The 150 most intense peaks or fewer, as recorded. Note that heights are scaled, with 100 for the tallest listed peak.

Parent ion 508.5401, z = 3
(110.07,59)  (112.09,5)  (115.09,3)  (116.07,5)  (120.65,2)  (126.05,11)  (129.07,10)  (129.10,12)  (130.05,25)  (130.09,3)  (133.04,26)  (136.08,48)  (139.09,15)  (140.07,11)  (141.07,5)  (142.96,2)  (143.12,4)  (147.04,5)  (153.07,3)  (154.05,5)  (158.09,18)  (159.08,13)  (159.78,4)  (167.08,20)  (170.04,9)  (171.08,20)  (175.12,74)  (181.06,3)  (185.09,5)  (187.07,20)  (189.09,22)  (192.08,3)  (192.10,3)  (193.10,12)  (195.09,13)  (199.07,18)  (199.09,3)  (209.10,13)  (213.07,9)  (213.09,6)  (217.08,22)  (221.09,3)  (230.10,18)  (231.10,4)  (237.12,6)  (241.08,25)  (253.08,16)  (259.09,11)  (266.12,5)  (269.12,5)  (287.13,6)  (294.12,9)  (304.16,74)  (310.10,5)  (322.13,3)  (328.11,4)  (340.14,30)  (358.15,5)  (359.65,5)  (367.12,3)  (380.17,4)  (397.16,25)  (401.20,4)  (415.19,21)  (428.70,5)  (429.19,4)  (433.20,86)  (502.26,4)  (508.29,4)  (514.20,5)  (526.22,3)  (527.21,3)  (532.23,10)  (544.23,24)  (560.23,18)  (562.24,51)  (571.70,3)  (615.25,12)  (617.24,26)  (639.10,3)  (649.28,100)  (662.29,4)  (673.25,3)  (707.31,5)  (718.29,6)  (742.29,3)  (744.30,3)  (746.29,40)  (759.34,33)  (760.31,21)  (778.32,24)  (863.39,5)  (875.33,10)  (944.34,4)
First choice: MAHGYGEESEEER (99%)
Monoisotopic mass: 1522.5994 Da; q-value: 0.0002; Protein: Secretogranin-1 (CHGB, P05060); Residues: 397-409; Taxon: Homo sapiens
Fragment annotation: 649.28 -> y5; 433.20 -> y3; 175.12 -> y1; 304.16 -> y2; 110.07 -> Imm-H; 562.24 -> y4; 136.08 -> Imm-Y; 746.29 -> b7; 340.14 -> b3; 617.24 -> b6; 397.16 -> b4; 241.08 -> int(EE-H2O); 544.23 -> y4-H2O; 778.32 -> y6; 189.09 -> int(ES-CO); 217.08 -> int(ES); 760.31 -> y6-H2O; 187.07 -> int(GE); 158.09 -> y1-NH3; 199.07 -> int(ES-H2O); 560.23 -> b5; 195.09 -> int(HG); 209.10 -> int(AH); 159.08 -> int(GE-CO); 193.10 -> int(GY-CO); 259.09 -> int(EE); 532.23 -> a5; 875.33 -> b8; 718.29 -> a7; 287.13 -> y2-NH3; 266.12 -> int(AHG); 112.09 -> Imm-R-NH3; 358.15 -> int(HGY); 231.10 -> int(EE-CO); 429.19 -> int(AHGY); 322.13 -> b3-H2O; 221.09 -> int(GY); 199.09 -> b4^2+

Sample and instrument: The sample was prepared from Homo sapiens. Conditions of this sample: material: cerebrospinal fluid. Proteolysis: trypsin. The mass spectrometer used for acquisition was Q Exactive. Peaks come from MaxQuant's processed lists, in which most multiply charged fragments are given as 1+.